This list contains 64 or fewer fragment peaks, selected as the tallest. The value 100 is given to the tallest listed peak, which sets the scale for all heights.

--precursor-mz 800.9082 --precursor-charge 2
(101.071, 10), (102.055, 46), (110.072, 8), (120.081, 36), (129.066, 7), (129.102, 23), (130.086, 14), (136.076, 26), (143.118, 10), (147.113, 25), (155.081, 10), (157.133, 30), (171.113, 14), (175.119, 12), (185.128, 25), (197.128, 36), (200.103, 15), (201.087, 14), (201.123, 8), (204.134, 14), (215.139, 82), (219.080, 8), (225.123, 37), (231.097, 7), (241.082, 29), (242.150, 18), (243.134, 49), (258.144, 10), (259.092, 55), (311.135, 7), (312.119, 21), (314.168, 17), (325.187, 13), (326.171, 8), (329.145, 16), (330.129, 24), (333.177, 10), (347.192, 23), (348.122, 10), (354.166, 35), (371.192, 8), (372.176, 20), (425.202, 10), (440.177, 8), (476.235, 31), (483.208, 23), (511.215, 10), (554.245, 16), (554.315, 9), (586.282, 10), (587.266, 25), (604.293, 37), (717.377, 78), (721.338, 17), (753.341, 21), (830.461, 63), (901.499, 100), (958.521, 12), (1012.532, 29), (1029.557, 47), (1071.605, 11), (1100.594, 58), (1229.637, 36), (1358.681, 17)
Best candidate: ELEEAQALLQEAEK
ID confidence: 0.99
Calculated mass: 1599.7992 Da | Intensity explained: 79% | Cleavages seen: 11 of 13 | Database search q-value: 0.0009 | Precursor neutral mass: 1599.802 Da | Order taken from the database: E1-L2, A12-E13
Ions assigned:
(101.071, 10) "Imm-Q", (102.055, 46) "a1", (110.072, 8) "n/a", (120.081, 36) "n/a", (129.066, 7) "n/a", (129.102, 23) "y1-H2O", (130.086, 14) "y1-NH3", (136.076, 26) "n/a", (143.118, 10) "n/a", (147.113, 25) "y1", (155.081, 10) "n/a", (157.133, 30) "int AL-CO", (171.113, 14) "n/a", (175.119, 12) "n/a", (185.128, 25) "int AL", (197.128, 36) "n/a", (200.103, 15) "int AQ", (201.087, 14) "int EA", (201.123, 8) "n/a", (204.134, 14) "n/a", (215.139, 82) "a2", (219.080, 8) "n/a", (225.123, 37) "b2-H2O", (231.097, 7) "int EE-CO", (241.082, 29) "int EE-H2O", (242.150, 18) "int LQ", (243.134, 49) "b2", (258.144, 10) "y2-H2O", (259.092, 55) "int EE", (311.135, 7) "int EAQ-H2O", (312.119, 21) "int EEA-H2O", (314.168, 17) "n/a", (325.187, 13) "n/a", (326.171, 8) "n/a", (329.145, 16) "int EAQ", (330.129, 24) "int EEA", (333.177, 10) "n/a", (347.192, 23) "y3", (348.122, 10) "n/a", (354.166, 35) "b3-H2O", (371.192, 8) "int LQE", (372.176, 20) "b3", (425.202, 10) "n/a", (440.177, 8) "n/a", (476.235, 31) "y4", (483.208, 23) "b4-H2O", (511.215, 10) "n/a", (554.245, 16) "b5-H2O", (554.315, 9) "n/a", (586.282, 10) "y5-H2O", (587.266, 25) "y5-NH3", (604.293, 37) "y5", (717.377, 78) "y6", (721.338, 17) "n/a", (753.341, 21) "b7-H2O", (830.461, 63) "y7", (901.499, 100) "y8", (958.521, 12) "n/a", (1012.532, 29) "y9-NH3", (1029.557, 47) "y9", (1071.605, 11) "n/a", (1100.594, 58) "y10", (1229.637, 36) "y11", (1358.681, 17) "y12"

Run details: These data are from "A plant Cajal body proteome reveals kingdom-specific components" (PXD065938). The sample is from Nicotiana benthamiana. Recorded for this sample: material: leaf; extract: streptavidin-enriched biotinylated proteins; treatment: biotin labelling; method: Q Exactive HF, top7; pooled peak list. The proteins had been digested by trypsin. Note that fragments of known charge are reported as if singly charged.